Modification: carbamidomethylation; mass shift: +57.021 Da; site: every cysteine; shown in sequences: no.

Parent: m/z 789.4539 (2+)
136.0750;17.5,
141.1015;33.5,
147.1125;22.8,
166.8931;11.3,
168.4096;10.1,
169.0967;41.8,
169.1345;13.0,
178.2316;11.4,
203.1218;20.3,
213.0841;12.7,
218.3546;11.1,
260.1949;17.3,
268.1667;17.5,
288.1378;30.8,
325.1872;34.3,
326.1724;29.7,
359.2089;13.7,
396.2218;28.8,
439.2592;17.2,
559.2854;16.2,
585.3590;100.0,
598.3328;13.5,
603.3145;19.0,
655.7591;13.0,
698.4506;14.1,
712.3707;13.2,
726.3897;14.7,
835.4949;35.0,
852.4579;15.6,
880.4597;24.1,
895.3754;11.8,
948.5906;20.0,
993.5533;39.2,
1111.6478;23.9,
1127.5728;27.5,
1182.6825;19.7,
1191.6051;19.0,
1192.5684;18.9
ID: APVQAYLHIPDIIK (confidence 0.99)
Mods: none | Bonds covered: 11 of 13 | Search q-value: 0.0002 | Organism: Homo sapiens | Precursor neutral mass: 1576.893 Da | Peptide ends: one end was not made by the enzyme
Fragment assignments: 147.1125 is y1, 260.1949 is y2, 585.3590 is y5, 698.4506 is y6, 835.4949 is y7, 948.5906 is y8, 1111.6478 is y9, 1182.6825 is y10, 169.0967 is b2, 268.1667 is b3, 396.2218 is b4, 880.4597 is b8, 993.5533 is b9, 603.3145 is b11²⁺, 726.3897 is b7-NH3, 141.1015 is a2, 325.1872 is PVQ internal, 326.1724 is IPD internal, 559.2854 is PVQAY internal, 136.0750 is imm(Y)

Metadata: organism=Homo sapiens. Experimental condition: material: retinal pigment epithelium, organelle-enriched fraction; clinical group: early AMD (Minnesota Grading System stage 2). Digested with trypsin. Instrument of acquisition: Orbitrap Fusion Lumos.